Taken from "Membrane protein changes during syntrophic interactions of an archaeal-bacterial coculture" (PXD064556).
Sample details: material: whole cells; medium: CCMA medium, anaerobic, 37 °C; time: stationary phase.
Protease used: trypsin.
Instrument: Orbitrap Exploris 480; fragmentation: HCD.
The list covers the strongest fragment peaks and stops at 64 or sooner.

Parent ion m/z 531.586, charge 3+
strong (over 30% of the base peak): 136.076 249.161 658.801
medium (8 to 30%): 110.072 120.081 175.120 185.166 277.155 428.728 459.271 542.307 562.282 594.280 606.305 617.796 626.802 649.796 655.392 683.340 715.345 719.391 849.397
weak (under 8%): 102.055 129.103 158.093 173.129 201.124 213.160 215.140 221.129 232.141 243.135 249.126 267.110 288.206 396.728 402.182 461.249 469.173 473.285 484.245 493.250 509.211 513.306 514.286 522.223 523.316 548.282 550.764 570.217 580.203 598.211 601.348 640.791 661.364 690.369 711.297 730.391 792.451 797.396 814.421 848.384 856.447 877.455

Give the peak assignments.
- y(1), 175.120
- y(2), 232.141
- y(4), 459.271
- y(5), 606.305
- y(6), 719.391
- y(7), 856.447
- y(7)++, 428.728
- y(8)++, 493.250
- y(9)++, 550.764
- y(10)++, 594.280
- y(11)++, 658.801
- y(12)++, 715.345
- b(2), 277.155
- y(1)-NH3, 158.093
- y(5)-CH4SO, 542.307
- y(6)-CH4SO, 655.392
- y(7)-CH4SO, 792.451
- y(7)-CH4SO++, 396.728
- y(8)-CH4SO++, 461.249
- y(8)-H2O++, 484.245
- y(10)-CH4SO++, 562.282
- y(11)-CH4SO++, 626.802
- y(11)-H2O++, 649.796
- y(12)-CH4SO++, 683.340
- a(2), 249.161
- LE-CO internal, 215.140
- LE internal, 243.135
- EH internal, 267.110
- SDEH internal, 469.173
- imm E, 102.055
- imm H, 110.072
- imm Y, 136.076

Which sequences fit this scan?
YLESDEHIM(ox)NLGR
Confidence: high, 99%